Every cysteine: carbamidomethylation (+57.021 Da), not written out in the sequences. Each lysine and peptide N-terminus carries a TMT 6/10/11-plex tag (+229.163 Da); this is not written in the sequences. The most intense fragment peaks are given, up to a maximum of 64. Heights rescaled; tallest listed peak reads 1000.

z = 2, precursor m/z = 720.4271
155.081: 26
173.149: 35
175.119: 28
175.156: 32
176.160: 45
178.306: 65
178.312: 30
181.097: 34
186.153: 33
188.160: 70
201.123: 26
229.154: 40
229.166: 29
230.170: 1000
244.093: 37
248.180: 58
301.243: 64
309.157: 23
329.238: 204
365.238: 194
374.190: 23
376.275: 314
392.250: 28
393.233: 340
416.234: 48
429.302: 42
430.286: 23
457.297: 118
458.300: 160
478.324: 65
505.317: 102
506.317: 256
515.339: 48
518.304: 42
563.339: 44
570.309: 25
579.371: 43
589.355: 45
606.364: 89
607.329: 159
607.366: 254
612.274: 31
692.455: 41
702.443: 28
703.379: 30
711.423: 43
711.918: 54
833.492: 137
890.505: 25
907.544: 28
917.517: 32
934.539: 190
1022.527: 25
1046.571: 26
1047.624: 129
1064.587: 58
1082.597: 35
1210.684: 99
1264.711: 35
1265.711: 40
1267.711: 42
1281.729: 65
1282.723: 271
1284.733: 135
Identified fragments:
y1 +K: 376.275
y2 +E: 505.317
y3 +T: 606.364
y5 +LN: 833.492
y6 +T: 934.539
y7 +L: 1047.624
b1 +Y: 393.233
b2 +L: 506.317
b3 +T: 607.366
b7: 1064.587
y4-NH3: 703.379
b3-H2O: 589.355
b4-H2O: 702.443
b7-H2O: 1046.571
a1: 365.238
a2: 478.324
a3: 579.371
p-H2O(2+): 711.423
p-NH3(2+): 711.918
intact tag: 230.170
Best candidate: YLTLNTEK
Match probability: 99%
Modifications: only the fixed ones | Chemical formula: C60[13C]8H112N12[15N]2O19 | Calculated mass: 1438.8437 Da | Explained intensity: 57% | Species: Mus musculus | Precursor neutral mass: 1438.840 Da | Stretches of unproven order: L4-N5

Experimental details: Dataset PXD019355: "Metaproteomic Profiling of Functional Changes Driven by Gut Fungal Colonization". Sample species: Mus musculus. Conditions of this sample: material: jejunal tissue. The peptides result from digestion with trypsin. Instrument and fragmentation method: Orbitrap Fusion Lumos, HCD.